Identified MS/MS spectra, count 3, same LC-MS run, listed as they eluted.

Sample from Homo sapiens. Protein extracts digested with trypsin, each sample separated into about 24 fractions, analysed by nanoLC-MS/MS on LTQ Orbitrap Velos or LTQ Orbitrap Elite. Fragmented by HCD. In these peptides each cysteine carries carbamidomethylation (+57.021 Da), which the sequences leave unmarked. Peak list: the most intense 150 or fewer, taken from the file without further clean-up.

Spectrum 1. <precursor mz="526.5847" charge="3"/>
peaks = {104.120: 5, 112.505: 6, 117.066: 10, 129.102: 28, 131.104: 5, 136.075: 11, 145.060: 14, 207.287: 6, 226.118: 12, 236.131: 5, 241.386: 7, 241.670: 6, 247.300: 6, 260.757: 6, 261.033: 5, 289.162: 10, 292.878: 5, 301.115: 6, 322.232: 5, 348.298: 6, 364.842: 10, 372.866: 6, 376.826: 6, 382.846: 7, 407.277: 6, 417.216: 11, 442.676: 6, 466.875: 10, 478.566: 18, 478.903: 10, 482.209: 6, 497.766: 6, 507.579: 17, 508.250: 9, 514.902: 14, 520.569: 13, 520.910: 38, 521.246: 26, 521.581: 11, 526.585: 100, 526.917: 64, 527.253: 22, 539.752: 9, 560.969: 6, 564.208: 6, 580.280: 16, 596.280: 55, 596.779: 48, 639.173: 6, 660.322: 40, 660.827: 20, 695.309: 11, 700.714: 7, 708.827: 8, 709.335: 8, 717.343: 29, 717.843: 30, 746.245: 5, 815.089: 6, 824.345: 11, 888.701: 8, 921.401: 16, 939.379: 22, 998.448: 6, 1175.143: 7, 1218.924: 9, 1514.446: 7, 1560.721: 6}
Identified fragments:
117.066	a2+
136.075	immonium Y
145.060	b2+
289.162	y3+
417.216	y4+
478.566	y12+++
478.903	y12+++ isotope
520.569	precursor-H2O+++
520.910	precursor-NH3+++
521.246	precursor-NH3+++ isotope
521.581	precursor-NH3+++ 2nd isotope
526.585	precursor+++
526.917	precursor+++ isotope
527.253	precursor+++ 2nd isotope
580.280	y5+
596.280	y10++
596.779	y10++ isotope
660.322	y11++
660.827	y11++ isotope
695.309	y6+
708.827	y12-NH3++
709.335	y12-NH3++ isotope
717.343	y12++
717.843	y12++ isotope
824.345	y7+
921.401	y8+
998.448	b9+
Putative peptide: GSNKNRPEDYQGGR
Estimated confidence: 99%
Intensity explained: 67% | Organism: Homo sapiens

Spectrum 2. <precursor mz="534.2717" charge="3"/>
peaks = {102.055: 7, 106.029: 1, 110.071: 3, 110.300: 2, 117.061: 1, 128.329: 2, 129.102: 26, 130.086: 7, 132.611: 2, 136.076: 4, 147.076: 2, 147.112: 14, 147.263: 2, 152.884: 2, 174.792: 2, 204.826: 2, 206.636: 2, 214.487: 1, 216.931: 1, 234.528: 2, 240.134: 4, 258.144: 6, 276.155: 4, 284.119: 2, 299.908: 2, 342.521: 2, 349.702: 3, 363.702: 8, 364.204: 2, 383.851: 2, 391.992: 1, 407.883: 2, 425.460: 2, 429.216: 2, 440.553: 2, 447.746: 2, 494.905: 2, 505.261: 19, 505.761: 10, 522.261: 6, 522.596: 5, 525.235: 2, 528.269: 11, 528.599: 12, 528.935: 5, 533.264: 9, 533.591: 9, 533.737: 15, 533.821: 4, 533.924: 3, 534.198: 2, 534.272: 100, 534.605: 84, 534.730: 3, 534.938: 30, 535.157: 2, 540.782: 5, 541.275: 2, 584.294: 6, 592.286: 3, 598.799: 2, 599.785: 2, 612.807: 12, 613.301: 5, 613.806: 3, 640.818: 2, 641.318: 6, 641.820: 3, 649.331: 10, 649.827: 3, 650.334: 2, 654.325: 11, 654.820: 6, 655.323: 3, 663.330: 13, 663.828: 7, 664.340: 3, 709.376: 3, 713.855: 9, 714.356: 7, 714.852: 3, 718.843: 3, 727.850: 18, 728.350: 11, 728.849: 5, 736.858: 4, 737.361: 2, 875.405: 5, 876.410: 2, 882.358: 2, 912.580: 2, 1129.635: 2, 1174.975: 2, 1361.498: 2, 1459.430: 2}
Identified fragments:
102.055	immonium E
129.102	y1-H2O+
130.086	y1-NH3+
147.112	y1+
258.144	y2-H2O+
276.155	y2+
363.702	b7++
364.204	b7++ isotope
447.746	b9++
505.261	b10++
505.761	b10++ isotope
528.269	precursor-H2O+++
528.599	precursor-H2O+++ isotope
528.935	precursor-H2O+++ 2nd isotope
534.272	precursor+++
534.605	precursor+++ isotope
534.938	precursor+++ 2nd isotope
540.782	b11++
584.294	b12++
592.286	y6+
612.807	b13++
654.325	b14-H2O++
663.330	b14++
663.828	b14++ isotope
709.376	b7-NH3+
713.855	y15-H2O++
714.356	y15-H2O++ isotope
714.852	y15-H2O++ 2nd isotope
718.843	b15-H2O++
727.850	b15++
728.350	b15++ isotope
728.849	b15++ 2nd isotope
875.405	y9+
876.410	y9+ isotope
Putative peptide: RGGARVEPADASGTEK
Estimated confidence: 90%
Intensity explained: 72%

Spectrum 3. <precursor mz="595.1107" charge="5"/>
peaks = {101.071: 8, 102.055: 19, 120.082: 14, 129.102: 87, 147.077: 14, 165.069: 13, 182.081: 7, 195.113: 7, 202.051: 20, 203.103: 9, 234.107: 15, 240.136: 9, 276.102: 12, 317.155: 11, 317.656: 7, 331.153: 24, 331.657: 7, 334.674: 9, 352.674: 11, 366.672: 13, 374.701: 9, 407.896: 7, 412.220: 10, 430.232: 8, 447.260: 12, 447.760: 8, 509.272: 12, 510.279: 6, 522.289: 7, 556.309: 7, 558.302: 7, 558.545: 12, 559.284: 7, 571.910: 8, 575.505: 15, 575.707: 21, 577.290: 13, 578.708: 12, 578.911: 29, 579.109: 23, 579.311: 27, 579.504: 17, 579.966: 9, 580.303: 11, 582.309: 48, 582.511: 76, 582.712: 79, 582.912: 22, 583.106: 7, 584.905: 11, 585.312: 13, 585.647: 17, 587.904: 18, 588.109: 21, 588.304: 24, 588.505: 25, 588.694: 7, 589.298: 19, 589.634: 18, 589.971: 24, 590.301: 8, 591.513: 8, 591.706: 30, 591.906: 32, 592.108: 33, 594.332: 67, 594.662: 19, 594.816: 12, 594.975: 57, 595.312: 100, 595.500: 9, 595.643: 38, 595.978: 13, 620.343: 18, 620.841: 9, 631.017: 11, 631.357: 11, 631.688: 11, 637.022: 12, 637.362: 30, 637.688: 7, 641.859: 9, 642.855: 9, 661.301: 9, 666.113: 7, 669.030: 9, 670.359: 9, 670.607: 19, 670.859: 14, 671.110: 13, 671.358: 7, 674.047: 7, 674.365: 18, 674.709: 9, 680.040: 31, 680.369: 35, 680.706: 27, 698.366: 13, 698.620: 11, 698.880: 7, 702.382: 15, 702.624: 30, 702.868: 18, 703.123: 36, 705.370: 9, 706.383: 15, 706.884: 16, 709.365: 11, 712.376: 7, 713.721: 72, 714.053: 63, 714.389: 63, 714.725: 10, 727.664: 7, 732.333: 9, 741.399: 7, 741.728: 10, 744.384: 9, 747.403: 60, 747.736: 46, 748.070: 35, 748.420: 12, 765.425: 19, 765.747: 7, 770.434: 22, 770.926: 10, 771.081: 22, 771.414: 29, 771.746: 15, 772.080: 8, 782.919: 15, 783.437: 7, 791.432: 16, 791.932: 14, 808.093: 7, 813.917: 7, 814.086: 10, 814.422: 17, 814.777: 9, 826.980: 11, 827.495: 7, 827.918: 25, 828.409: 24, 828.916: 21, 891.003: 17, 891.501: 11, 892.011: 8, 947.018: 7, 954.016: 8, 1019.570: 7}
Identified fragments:
101.071	immonium Q
102.055	immonium E
120.082	immonium F
147.077	y1+
234.107	y2+
276.102	b2+
331.153	b5++
331.657	b5++ isotope
366.672	b6++
374.701	y6-NH3++
430.232	internal KEAT
447.260	y7++
447.760	y7++ isotope
509.272	y4+
510.279	y4+ isotope
582.309	precursor-CH4SO^5
582.511	precursor-CH4SO^5 isotope
582.712	precursor-CH4SO^5 2nd isotope
582.912	precursor-CH4SO^5 3rd isotope
585.312	y9++
591.513	precursor-H2O^5
591.706	precursor-NH3^5
591.906	precursor-NH3^5 isotope
592.108	precursor-NH3^5 2nd isotope
620.343	y5-NH3+
637.022	y15+++
637.362	y5+
641.859	y10++
661.301	b5+
680.040	y16+++
680.369	y16+++ isotope
680.706	y16+++ 2nd isotope
706.383	y11++
706.884	y11++ isotope
713.721	y17+++
714.053	y17+++ isotope
714.389	y17+++ 2nd isotope
714.725	y17+++ 3rd isotope
732.333	b6+
747.403	y18+++
747.736	y18+++ isotope
748.070	y18+++ 2nd isotope
765.425	y6+
770.434	y12++
771.081	y19+++
771.414	y19+++ isotope
771.746	y19+++ 2nd isotope
772.080	y19+++ 3rd isotope
814.086	y20+++
814.422	y20+++ isotope
826.980	y13++
891.003	y14++
891.501	y14++ isotope
1019.570	y16++
Putative peptide: M[Oxidation]QQKEATTEQQLKELFEKQKFKSQ
Estimated confidence: 99%
Intensity explained: 46% | Organism: Homo sapiens